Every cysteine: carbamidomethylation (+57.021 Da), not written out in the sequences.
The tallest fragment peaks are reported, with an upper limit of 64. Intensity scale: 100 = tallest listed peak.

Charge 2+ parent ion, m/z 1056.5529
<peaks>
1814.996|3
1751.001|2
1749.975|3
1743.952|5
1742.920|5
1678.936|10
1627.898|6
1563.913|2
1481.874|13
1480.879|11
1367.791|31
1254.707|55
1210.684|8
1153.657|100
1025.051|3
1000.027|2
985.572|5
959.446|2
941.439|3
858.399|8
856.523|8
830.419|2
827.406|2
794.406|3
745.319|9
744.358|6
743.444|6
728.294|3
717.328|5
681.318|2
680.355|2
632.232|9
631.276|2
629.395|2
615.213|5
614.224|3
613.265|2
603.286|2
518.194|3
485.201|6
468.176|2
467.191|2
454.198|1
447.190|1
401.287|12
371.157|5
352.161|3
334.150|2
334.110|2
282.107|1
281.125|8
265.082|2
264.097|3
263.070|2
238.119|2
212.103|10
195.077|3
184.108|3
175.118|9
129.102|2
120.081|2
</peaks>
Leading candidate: NPSADM(ox)LLTPAELNLDLIR, 99%
Formula: C91H154N24O31S
Monoisotopic mass: 2111.0933 Da
Error: -1.0 ppm
Bonds covered: 13 of 18
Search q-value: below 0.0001
Organism: Solanum lycopersicum
Residues whose order the peaks leave open: N1-P2, S3-A4, P10-A11, L15-D16
Annotation: y1 at 175.118; y3 at 401.287; y5 at 629.395; y6 at 743.444; y7 at 856.523; y8 at 985.572; y10 at 1153.657; y11 at 1254.707; y12 at 1367.791; y13 at 1480.879; y14 at 1627.898; y15 at 1742.920; b2 at 212.103; b5 at 485.201; b6 at 632.232; b7 at 745.319; b8 at 858.399; b9 at 959.446; y14-CH4SO at 1563.913; y15-CH4SO at 1678.936; y16-CH4SO at 1749.975; b2-NH3 at 195.077; b3-H2O at 281.125; b3-NH3 at 282.107; b4-H2O at 352.161; b5-H2O at 467.191; b5-NH3 at 468.176; b6-H2O at 614.224; b6-NH3 at 615.213; b7-CH4SO at 681.318; b7-NH3 at 728.294; b8-CH4SO at 794.406; b9-H2O at 941.439; a2 at 184.108; a7 at 717.328; int DM(ox) at 263.070; int PSAD at 371.157; int ADM(ox)L at 447.190; int PSADM(ox) at 518.194; int PSADM(ox)L at 631.276; y13 isotope at 1481.874

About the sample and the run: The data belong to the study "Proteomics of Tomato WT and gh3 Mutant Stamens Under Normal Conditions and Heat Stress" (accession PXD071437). The sample comes from Solanum lycopersicum. Recorded for this sample: strain: Micro-Tom; material: stamens from 10 mm floral buds. Digestion enzyme: trypsin. The instrument used was Q Exactive.